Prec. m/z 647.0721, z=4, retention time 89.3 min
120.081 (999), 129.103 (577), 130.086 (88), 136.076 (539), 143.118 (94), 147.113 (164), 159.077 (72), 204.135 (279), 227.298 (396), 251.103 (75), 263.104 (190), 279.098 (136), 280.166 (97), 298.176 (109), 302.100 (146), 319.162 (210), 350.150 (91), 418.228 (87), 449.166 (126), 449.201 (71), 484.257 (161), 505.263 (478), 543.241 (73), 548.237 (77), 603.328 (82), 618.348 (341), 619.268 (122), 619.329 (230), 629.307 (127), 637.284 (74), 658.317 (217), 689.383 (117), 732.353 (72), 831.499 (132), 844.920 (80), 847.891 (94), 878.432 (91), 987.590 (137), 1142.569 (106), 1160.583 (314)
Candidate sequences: {"YDSTLGIFDADVKPSGETAISVDGK": 0.90}
Calculated monoisotopic mass: 2584.2544 Da
Precursor mass error: +1.9 ppm
Intensity explained: 70%
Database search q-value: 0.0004
Precursor neutral mass: 2584.259 Da
Order taken from the database: Y1-D2, S3-G6, I7-F8, D9-K13, P14-T18
Explained peaks:
120.081 999 imm. F
129.103 577 y1-H2O
130.086 88 y1-NH3
136.076 539 imm. Y
143.118 94 ?
147.113 164 y1
159.077 72 ?
204.135 279 y2
227.298 396 ?
251.103 75 a2
263.104 190 FD internal
279.098 136 b2
280.166 97 ?
298.176 109 ?
302.100 146 DAD internal
319.162 210 y3
350.150 91 ?
418.228 87 y4
449.166 126 b4-H2O
449.201 71 ?
484.257 161 ?
505.263 478 y5
543.241 73 PSGETA internal
548.237 77 ?
603.328 82 ?
618.348 341 y6
619.268 122 b6-H2O
619.329 230 ?
629.307 127 ?
637.284 74 b6
658.317 217 ?
689.383 117 y7
732.353 72 b7-H2O
831.499 132 ?
844.920 80 y17^2
847.891 94 ?
878.432 91 ?
987.590 137 ?
1142.569 106 y12-H2O
1160.583 314 y12

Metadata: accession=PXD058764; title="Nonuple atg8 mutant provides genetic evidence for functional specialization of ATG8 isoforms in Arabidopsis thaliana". The sample was obtained from Arabidopsis thaliana. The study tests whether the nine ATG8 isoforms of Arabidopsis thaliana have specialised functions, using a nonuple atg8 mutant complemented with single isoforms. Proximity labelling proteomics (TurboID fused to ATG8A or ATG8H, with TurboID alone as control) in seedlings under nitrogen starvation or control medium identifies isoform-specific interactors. Conditions of this sample: strain: Col-0; material: seedlings, 7-day-old; extract: streptavidin pull-down of biotinylated proteins, on-bead trypsin digest. The protease here was trypsin. Instrument: Orbitrap Exploris 480 (fragmentation by HCD).